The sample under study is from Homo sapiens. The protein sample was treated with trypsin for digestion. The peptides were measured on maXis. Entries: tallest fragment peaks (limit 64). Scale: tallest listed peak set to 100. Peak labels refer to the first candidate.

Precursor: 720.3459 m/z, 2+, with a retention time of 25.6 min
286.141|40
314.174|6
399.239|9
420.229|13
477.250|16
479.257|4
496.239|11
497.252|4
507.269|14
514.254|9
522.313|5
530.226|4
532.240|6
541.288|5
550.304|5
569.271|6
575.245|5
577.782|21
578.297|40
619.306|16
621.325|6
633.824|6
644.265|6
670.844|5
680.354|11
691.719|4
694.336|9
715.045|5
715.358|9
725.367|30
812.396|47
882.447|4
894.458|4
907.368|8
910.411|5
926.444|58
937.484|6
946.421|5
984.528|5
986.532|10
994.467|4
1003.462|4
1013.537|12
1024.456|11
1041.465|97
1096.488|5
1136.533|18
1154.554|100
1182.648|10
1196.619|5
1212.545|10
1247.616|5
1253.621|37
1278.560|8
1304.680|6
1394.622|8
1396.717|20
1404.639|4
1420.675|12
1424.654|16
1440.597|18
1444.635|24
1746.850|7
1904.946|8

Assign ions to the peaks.
1154.554 is y11 | 1041.465 is y10 | 926.444 is y9 | 812.396 is y8 | 578.297 is y6 | 286.141 is b3 | 1253.621 is y12 | 725.367 is y7 | 577.782 is y11++ | 1136.533 is y11-H2O | 477.250 is y5 | 420.229 is y4 | 496.239 is b5-H2O | 514.254 is b5 | 569.271 is y11-NH3++ | 946.421 is b9-NH3

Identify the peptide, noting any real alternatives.
GEVLDNSFTGGICK
Estimated probability: 0.99

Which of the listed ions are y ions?
y4, y5, y6, y7, y8, y9, y10, y11 and y12.